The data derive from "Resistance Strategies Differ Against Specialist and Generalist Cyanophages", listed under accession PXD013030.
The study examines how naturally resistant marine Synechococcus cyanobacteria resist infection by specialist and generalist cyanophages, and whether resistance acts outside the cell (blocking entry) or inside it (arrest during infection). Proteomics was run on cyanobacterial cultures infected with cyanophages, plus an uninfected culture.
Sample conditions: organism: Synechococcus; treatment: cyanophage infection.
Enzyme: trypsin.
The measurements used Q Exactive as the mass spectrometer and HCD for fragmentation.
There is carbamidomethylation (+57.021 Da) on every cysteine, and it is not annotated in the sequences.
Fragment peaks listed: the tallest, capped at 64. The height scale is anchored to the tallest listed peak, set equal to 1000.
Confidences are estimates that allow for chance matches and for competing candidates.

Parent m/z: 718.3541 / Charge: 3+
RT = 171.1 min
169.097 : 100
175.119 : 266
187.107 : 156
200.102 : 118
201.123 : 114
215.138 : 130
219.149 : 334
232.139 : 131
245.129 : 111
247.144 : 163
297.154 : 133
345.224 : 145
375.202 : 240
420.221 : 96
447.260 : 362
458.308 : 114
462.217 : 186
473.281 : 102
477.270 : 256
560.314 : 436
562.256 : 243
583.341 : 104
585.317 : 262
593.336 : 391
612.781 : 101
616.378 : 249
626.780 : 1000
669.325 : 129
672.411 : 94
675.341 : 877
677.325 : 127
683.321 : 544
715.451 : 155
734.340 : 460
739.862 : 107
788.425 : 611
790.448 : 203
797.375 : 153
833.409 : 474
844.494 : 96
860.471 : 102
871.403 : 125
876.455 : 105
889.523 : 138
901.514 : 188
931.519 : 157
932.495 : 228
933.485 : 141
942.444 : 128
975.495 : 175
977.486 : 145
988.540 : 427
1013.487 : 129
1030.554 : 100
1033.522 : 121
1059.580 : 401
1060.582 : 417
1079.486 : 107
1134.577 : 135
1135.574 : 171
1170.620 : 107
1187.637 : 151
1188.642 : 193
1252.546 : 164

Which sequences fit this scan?
1) AGADSHRIDAEELLDSAINR [confident]

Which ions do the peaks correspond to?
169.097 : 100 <n/a>
175.119 : 266 <y1+>
187.107 : 156 <n/a>
200.102 : 118 <b3+>
201.123 : 114 <n/a>
215.138 : 130 <n/a>
219.149 : 334 <n/a>
232.139 : 131 <n/a>
245.129 : 111 <n/a>
247.144 : 163 <n/a>
297.154 : 133 <n/a>
345.224 : 145 <n/a>
375.202 : 240 <n/a>
420.221 : 96 <n/a>
447.260 : 362 <n/a>
458.308 : 114 <n/a>
462.217 : 186 <b9++>
473.281 : 102 <y4+>
477.270 : 256 <n/a>
560.314 : 436 <y5+>
562.256 : 243 <b11++>
583.341 : 104 <n/a>
585.317 : 262 <n/a>
593.336 : 391 <n/a>
612.781 : 101 <n/a>
616.378 : 249 <n/a>
626.780 : 1000 <b12++>
669.325 : 129 <n/a>
672.411 : 94 <n/a>
675.341 : 877 <y6+>
677.325 : 127 <n/a>
683.321 : 544 <b13++>
715.451 : 155 <n/a>
734.340 : 460 <n/a>
739.862 : 107 <b14++>
788.425 : 611 <y7+>
790.448 : 203 <n/a>
797.375 : 153 <b15++>
833.409 : 474 <n/a>
844.494 : 96 <n/a>
860.471 : 102 <n/a>
871.403 : 125 <n/a>
876.455 : 105 <y15++>
889.523 : 138 <n/a>
901.514 : 188 <y8+>
931.519 : 157 <n/a>
932.495 : 228 <n/a>
933.485 : 141 <n/a>
942.444 : 128 <n/a>
975.495 : 175 <n/a>
977.486 : 145 <y17++>
988.540 : 427 <n/a>
1013.487 : 129 <n/a>
1030.554 : 100 <y9+>
1033.522 : 121 <n/a>
1059.580 : 401 <n/a>
1060.582 : 417 <n/a>
1079.486 : 107 <n/a>
1134.577 : 135 <n/a>
1135.574 : 171 <n/a>
1170.620 : 107 <n/a>
1187.637 : 151 <n/a>
1188.642 : 193 <n/a>
1252.546 : 164 <b12+>
Likely also present: FVQAGSEVSALLGR, 2+, precursor 717.39. Ions: y2+ 232.139, b2+ 247.144, y3+ 345.224, b3+ 375.202, y4+ 458.308, y6+ 616.378, y9+ 931.519, y10+ 988.540, y11+ 1059.580, y12+ 1187.637